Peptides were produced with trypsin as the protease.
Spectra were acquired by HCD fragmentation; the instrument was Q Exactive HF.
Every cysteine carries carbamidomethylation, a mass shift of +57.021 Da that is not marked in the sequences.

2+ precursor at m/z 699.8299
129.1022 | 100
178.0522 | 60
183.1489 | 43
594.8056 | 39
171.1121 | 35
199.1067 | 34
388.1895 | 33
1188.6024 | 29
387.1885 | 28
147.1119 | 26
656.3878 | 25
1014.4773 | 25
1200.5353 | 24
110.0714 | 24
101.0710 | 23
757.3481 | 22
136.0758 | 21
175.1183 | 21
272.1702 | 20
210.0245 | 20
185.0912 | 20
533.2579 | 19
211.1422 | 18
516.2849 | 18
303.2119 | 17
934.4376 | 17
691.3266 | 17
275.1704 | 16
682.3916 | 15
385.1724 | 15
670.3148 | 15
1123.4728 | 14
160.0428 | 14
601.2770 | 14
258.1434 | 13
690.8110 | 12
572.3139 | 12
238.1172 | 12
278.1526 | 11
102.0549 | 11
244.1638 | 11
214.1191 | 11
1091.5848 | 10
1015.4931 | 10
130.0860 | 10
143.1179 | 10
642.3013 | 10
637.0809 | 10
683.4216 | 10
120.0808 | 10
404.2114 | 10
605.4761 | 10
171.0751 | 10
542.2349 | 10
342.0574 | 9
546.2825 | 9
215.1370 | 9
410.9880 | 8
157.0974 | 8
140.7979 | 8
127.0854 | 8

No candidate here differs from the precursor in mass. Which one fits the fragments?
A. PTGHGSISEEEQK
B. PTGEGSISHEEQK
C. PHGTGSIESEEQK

Answer: B

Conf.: 0.99
Fragment ions: Imm-Q (101.07), Imm-E (102.05), Imm-H (110.07), y1-H2O (129.10), y1-NH3 (130.09), y1 (147.11), a2 (171.11), b2 (199.11), b3-H2O (238.12), y2-NH3 (258.14), y2 (275.17), b4 (385.17), y3-NH3 (387.19), y3 (404.21), y4 (533.26), b7 (642.30), y5 (670.31), p-H2O++ (690.81), p-NH3++ (691.33), y6 (757.35), y9 (1014.48), y11 (1200.54)